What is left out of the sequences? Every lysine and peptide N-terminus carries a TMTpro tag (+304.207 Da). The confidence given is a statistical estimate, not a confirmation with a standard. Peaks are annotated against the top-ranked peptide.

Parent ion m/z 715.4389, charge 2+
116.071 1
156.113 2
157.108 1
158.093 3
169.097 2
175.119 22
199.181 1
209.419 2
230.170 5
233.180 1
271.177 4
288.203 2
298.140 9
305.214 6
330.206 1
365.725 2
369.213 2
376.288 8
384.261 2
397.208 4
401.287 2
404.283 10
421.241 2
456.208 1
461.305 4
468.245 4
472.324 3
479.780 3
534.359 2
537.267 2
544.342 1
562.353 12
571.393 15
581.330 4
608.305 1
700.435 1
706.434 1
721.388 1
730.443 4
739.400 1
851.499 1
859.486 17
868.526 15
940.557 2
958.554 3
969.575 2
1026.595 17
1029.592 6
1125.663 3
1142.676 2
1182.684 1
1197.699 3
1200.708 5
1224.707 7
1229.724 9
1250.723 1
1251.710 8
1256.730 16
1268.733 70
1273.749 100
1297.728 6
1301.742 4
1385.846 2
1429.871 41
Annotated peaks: 1429.871 -> precursor, 175.119 -> y1, 859.486 -> b6, 1026.595 -> y10, 868.526 -> y8, 571.393 -> y5, 562.353 -> b3, 404.283 -> b1, 298.140 -> internal-PAE, 376.288 -> a1, 305.214 -> whole tag, 1029.592 -> b8, 468.245 -> internal-PAEVA, 730.443 -> b5, 397.208 -> internal-PAEV, 461.305 -> b2, 581.330 -> internal-PAEVAL, 271.177 -> y2-NH3, 958.554 -> b7, 472.324 -> y4, 158.093 -> y1-NH3, 969.575 -> y9, 534.359 -> a3, 1142.676 -> b9, 288.203 -> y2, 401.287 -> y3, 384.261 -> y3-NH3, 544.342 -> b3-H2O, 706.434 -> precursor-H2O++, 851.499 -> y8-NH3, 700.435 -> y6, 157.108 -> y1-H2O
Peptide: VGTPAEVALIR, probability 99%
Elemental formula: C58[13C]7H113N15[15N]2O18 | Theoretical neutral mass: 1428.8625 Da | Matched intensity: 46% | Bond coverage: 9 of 10 | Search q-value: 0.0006 | Protein: Mitochondrial 2-oxoglutarate/malate carrier protein (SLC25A11, Q02978) | Taxon: Homo sapiens | Measured neutral mass: 1428.863 Da | Termini: one end was not made by the enzyme

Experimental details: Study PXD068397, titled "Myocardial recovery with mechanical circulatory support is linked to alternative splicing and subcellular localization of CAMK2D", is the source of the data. organism=Homo sapiens. Peptides were produced with trypsin as the protease. Measurements were performed with Q Exactive HF-X as the instrument. These are deconvoluted peaks, so an ion of higher charge, the precursor included, can appear at its 1+ m/z.